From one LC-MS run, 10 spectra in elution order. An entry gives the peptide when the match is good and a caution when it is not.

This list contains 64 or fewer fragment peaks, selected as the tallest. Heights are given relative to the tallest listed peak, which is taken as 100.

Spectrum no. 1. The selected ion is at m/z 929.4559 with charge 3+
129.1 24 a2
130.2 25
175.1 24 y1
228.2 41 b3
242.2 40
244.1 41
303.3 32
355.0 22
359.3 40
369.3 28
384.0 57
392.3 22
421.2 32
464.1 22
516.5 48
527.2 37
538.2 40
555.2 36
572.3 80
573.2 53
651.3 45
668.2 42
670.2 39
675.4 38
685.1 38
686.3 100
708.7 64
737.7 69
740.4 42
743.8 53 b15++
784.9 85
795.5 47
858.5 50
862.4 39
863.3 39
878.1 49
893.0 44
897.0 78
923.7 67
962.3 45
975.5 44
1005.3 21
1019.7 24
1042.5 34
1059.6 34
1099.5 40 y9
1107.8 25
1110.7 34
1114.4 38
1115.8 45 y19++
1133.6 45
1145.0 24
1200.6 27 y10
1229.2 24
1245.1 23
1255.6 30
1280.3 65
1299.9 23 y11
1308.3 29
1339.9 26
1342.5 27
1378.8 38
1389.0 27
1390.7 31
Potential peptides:
1. GVAAEAGSGHMNYIQVTPQEKEAIER selected as M+1: 40%
2. GVAAEAGSGHMNYIQ[Deamidated]VTPQEKEAIER: 10%
3. GVAAEAGSGHMN[Deamidated]YIQVTPQEKEAIER: 10%

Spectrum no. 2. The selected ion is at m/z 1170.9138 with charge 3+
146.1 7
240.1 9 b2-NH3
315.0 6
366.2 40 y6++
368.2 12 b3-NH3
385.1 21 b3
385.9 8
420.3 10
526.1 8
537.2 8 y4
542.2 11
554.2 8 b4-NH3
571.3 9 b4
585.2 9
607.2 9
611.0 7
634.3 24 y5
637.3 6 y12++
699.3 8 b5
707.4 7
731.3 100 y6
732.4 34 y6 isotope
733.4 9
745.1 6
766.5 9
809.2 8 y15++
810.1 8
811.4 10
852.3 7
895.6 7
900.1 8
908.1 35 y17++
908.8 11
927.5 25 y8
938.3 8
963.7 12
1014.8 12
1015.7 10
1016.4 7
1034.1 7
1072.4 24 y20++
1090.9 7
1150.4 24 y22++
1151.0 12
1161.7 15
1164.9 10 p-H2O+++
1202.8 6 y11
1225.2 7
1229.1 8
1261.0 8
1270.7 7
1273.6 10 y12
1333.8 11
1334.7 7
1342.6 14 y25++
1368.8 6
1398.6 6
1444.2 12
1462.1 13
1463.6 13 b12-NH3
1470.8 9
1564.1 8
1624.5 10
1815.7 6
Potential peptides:
1. QQQWQQQQQGVLSQPTQSQASTSPVPPPQHR selected as M+1: 65%
2. QQQWQQQQQGVLSQPTQSQ[Deamidated]ASTSPVPPPQHR: 5%
3. QQQWQQQQQGVLSQPTQ[Deamidated]SQASTSPVPPPQHR: 5%

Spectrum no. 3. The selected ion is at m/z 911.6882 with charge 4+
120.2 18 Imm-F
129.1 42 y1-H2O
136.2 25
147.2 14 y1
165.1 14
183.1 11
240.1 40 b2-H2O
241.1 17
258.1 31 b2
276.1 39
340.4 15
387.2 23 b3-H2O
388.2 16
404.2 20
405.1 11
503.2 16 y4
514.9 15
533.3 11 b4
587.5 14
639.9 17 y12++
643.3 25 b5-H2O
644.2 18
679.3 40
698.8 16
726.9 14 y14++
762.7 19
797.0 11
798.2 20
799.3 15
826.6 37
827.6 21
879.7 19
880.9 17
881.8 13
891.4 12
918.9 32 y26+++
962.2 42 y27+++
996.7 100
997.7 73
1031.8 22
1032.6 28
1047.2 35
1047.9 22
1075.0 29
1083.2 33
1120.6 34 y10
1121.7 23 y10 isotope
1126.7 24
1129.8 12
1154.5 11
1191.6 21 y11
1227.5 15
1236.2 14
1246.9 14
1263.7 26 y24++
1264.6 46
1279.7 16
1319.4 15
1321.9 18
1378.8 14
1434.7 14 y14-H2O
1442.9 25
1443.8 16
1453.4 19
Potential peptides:
1. EQFQQVELDSNQTRPSTTTSSSASSTNIDDLKK selected as M+1: 45%
2. EQFQQVELDSN[Deamidated]QTRPSTTTSSSASSTNIDDLKK: 25%
3. EQFQQVELDSNQ[Deamidated]TRPSTTTSSSASSTNIDDLKK: 15%

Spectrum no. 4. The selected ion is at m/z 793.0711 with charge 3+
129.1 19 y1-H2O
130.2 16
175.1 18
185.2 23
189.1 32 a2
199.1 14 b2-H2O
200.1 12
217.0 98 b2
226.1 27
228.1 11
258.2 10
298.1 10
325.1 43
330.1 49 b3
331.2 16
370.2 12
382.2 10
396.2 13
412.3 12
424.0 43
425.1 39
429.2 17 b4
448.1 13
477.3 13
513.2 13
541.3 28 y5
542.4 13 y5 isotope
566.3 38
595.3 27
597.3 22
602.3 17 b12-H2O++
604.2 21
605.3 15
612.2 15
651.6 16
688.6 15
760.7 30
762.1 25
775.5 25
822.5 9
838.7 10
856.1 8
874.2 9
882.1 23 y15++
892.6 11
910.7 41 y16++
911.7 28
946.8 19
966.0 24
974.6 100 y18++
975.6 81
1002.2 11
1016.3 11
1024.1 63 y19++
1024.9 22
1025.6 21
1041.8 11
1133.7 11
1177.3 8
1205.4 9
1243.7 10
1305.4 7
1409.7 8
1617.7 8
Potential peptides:
1. SEIVGAGFDEESNEDKKPLALK selected as M+1: 90%
Modified residues: none; Bonds covered: 6 of 21

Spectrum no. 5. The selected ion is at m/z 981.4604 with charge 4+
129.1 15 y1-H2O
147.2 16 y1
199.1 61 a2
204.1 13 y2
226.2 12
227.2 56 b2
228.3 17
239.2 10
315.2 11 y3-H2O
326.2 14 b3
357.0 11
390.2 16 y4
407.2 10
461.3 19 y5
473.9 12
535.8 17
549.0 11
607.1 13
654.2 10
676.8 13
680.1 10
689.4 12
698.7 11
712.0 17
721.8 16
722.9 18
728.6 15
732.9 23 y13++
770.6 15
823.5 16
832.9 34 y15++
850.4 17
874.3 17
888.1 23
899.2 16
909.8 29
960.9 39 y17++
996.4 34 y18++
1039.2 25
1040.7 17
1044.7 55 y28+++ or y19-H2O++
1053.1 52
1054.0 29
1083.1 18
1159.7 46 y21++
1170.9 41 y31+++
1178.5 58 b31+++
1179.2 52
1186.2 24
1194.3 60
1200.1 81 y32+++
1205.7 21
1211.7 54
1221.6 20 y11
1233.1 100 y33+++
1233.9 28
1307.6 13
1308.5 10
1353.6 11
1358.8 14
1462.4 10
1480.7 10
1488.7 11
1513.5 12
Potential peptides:
1. LLVSM[Oxidation]CQGNRDENQNVNAQQAEQDAQRLYQ[Deamidated]AGEGK: 40%
2. LLVSM[Oxidation]CQGNRDENQNVNAQQAEQDAQ[Deamidated]RLYQAGEGK: 35%
3. LLVSM[Oxidation]CQGNRDENQNVNAQQAEQDAQRLYQAGEGK selected as M+1: 15%

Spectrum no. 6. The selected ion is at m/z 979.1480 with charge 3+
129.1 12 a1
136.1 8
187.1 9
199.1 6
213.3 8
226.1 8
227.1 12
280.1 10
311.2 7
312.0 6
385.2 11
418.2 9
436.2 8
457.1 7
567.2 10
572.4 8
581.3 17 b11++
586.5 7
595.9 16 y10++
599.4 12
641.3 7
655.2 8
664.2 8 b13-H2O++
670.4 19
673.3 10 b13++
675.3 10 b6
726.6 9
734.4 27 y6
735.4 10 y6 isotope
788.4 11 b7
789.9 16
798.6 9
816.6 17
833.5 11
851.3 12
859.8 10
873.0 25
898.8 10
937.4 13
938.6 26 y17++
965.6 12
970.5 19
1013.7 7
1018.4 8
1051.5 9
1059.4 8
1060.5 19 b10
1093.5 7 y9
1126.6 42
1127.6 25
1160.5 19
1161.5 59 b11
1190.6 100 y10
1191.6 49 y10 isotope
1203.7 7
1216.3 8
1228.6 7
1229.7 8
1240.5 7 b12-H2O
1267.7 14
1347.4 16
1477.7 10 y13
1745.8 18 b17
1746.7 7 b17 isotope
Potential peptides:
1. RN[Deamidated]SQTSLGSQTPSLSSLPETEPLTTM[Oxidation]R: 45%
2. RNSQ[Deamidated]TSLGSQTPSLSSLPETEPLTTM[Oxidation]R: 40%
The doubt is over which residue is modified.

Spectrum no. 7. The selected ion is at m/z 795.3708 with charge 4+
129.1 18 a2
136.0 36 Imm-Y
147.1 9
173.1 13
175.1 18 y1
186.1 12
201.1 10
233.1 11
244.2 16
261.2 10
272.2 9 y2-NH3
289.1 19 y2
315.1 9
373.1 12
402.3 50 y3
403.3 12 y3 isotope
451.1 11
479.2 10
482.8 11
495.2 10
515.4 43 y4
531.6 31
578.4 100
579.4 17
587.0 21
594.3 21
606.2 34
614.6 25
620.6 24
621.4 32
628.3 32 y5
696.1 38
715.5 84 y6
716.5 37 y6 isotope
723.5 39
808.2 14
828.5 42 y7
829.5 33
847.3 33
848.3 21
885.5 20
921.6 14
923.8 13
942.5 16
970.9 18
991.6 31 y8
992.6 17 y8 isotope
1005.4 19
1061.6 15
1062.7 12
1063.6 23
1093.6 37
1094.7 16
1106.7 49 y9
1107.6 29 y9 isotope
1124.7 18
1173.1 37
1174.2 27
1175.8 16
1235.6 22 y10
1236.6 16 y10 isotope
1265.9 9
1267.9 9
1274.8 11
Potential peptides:
1. VGTRCCTKPESERM[Oxidation]PC[Trioxidation]TEDYLSLILNR: 15%
2. VGTRCC[Trioxidation]TKPESERM[Oxidation]PCTEDYLSLILNR: 10%
3. VGTRC[Trioxidation]CTKPESERM[Oxidation]PCTEDYLSLILNR: 10%
The doubt is over which residue is modified.

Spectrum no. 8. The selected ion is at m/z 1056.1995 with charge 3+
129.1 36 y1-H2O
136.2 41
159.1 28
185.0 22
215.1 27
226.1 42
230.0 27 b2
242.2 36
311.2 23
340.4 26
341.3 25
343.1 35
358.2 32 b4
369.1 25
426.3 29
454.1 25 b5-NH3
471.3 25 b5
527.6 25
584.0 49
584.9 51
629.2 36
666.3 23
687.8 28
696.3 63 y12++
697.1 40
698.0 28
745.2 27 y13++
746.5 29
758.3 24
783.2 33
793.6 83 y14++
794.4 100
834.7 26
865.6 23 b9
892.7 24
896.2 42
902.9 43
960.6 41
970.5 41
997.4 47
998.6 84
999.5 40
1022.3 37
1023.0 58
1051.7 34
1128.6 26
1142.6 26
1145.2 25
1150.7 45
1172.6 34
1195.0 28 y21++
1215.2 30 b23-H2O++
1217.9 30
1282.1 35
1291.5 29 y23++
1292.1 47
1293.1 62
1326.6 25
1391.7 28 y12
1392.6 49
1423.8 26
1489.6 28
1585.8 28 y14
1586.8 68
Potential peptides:
1. QTGAILPPSPQM[Oxidation]EITPPPPTFETSTQQQK selected as M+1: 80%

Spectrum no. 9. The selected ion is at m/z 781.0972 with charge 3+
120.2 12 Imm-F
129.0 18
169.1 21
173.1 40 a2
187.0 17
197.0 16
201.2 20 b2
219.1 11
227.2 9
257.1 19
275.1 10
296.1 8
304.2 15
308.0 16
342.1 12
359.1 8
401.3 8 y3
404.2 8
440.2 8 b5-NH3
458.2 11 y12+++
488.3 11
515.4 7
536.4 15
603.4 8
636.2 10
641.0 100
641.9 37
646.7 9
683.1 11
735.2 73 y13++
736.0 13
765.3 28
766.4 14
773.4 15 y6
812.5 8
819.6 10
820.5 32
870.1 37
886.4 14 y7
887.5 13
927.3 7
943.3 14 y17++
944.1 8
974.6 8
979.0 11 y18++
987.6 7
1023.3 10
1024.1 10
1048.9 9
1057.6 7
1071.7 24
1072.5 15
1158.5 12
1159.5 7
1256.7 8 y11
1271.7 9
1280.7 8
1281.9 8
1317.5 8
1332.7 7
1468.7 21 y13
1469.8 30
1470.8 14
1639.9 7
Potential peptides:
1. TVGQAFVGLPDEAAVLKEDLLR: 90%
Modified residues: none; Bonds covered: 9 of 21

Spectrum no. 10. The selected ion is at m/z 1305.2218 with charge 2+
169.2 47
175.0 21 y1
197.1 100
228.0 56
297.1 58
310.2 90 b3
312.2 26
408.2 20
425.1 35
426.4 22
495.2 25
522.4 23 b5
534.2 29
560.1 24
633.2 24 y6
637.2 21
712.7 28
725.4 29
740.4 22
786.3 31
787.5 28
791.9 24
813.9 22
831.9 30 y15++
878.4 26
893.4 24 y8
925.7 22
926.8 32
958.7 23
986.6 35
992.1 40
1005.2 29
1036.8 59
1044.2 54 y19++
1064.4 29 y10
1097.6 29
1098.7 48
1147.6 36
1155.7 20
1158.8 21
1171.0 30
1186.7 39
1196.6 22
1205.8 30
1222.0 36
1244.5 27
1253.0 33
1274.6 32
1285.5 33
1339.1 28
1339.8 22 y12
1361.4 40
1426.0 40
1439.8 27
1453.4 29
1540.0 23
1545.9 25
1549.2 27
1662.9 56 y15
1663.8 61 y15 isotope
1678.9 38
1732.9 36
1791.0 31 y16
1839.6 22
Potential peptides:
1. LVPVIPAQQPLLQFGNPYASQATR selected as M+1: 80%

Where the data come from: Species: Xenopus laevis. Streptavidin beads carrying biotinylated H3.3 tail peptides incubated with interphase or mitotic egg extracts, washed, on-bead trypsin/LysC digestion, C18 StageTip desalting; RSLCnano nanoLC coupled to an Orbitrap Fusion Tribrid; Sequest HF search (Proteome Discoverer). Sample details: material: egg extract; extract: biotinylated H3.3 N-terminal tail peptide pull-down, streptavidin beads. Digest: trypsin. Fragmentation: HCD. The fragment scans are low resolution (about ±0.5 m/z).